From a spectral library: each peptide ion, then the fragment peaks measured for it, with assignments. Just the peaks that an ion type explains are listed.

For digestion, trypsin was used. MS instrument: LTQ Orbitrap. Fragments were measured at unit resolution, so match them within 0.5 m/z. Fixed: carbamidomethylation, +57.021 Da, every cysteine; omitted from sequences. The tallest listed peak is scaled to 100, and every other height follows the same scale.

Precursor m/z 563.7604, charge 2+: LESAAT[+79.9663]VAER
<pre>
243.3/20 = b2
304.2/17 = y2
375.2/73 = y3
383.1/12 = b4-H2O
442.9/34 = y8^2
474.2/19 = y4
555.0/100 = parent-H2O^2
654.4/67 = b7-H3PO4
726.3/38 = y6
786.4/10 = y8-H3PO4
884.3/84 = y8
885.3/27 = y8 isotope
</pre>
P(correct): 0.98

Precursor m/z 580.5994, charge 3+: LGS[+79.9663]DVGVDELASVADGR
<pre>
232.3/7 = y2
347.3/23 = y3
385.9/11 = y8-H2O^2
418.2/100 = y4
566.7/13 = y11^2
568.6/62 = b11^2
604.4/10 = y6
652.8/97 = b13-H2O^2
657.5/18 = y7-H2O
661.7/30 = b13^2
675.5/13 = y7
697.4/73 = b14^2
754.9/20 = b15^2
1065.5/10 = b10
</pre>
P(correct): 0.98